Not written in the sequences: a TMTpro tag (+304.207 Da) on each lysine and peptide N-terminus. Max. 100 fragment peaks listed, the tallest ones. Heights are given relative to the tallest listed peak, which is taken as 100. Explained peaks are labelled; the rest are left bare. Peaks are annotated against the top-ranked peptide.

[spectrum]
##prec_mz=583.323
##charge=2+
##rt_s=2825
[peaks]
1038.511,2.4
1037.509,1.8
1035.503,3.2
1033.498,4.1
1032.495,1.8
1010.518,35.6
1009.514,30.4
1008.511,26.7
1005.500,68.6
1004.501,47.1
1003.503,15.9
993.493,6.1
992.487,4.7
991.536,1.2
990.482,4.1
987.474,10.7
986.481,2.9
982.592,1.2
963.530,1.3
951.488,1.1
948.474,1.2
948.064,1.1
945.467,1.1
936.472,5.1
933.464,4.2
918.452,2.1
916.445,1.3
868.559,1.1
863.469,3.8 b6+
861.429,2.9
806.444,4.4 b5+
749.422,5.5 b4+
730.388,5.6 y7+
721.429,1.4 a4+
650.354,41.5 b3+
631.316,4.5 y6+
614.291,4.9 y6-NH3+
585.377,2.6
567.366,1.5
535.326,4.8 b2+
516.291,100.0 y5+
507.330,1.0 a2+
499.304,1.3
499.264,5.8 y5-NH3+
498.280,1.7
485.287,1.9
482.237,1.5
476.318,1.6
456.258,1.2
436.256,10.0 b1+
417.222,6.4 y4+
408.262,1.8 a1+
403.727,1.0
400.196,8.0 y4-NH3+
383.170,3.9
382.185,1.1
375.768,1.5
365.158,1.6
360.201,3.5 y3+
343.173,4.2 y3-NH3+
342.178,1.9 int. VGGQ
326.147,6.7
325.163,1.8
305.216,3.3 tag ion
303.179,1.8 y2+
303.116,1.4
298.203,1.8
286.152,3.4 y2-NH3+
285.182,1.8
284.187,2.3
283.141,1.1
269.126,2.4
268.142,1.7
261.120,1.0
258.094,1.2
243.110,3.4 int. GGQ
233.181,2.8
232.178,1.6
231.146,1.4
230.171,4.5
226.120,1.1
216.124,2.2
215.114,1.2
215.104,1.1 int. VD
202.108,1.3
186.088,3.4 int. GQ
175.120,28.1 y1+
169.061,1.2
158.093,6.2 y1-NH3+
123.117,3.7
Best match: MVDVGGQR (near certain, 99%)
Chemical formula: C42[13C]7H85N13[15N]2O15S; Share of listed intensity explained: 43%; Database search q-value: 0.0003

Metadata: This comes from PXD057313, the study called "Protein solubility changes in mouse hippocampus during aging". The material is from Mus musculus. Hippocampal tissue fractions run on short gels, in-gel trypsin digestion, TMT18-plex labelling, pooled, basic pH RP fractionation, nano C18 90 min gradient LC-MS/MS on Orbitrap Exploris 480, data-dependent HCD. Recorded for this sample: run type: fraction series; material: hippocampus; fraction: 40. Protease for the digest: trypsin. Run on Orbitrap Exploris 480, fragmented with HCD.